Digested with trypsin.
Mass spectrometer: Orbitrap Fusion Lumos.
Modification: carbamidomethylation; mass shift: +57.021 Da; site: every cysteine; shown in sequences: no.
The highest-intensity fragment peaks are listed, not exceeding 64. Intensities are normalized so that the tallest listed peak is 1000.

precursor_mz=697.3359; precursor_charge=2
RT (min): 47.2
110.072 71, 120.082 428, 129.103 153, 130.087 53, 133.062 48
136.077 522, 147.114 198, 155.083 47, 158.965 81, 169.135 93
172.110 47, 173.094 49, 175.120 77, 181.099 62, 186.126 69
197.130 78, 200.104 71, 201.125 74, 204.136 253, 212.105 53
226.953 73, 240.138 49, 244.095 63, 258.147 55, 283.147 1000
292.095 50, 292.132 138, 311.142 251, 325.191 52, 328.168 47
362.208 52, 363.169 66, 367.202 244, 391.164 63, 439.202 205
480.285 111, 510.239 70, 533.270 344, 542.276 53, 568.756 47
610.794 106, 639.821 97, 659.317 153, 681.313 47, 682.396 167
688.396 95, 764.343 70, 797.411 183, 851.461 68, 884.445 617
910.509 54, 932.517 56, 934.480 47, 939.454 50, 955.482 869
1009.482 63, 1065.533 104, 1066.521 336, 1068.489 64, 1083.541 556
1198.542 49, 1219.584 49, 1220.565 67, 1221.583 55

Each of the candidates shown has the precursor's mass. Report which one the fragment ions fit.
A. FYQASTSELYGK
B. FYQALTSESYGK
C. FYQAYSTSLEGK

Which one? A, FYQASTSELYGK. b and y ions matched to peaks: 12 for A, 10 for B and 9 for C.

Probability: 99%
What each peak is:
Imm-F 120.082
y1-H2O 129.103
y1-NH3 130.087
Imm-Y 136.077
y1 147.114
internal-QA-CO 172.110
y2-H2O 186.126
internal-QA 200.104
y2 204.136
a2 283.147
internal-YQ 292.132
b2 311.142
internal-YQA 363.169
y3 367.202
b3 439.202
y4 480.285
b4 510.239
y10-H2O++ 533.270
y10++ 542.276
y7 797.411
y8 884.445
y9 955.482
y10-H2O 1065.533
y10-NH3 1066.521
y10 1083.541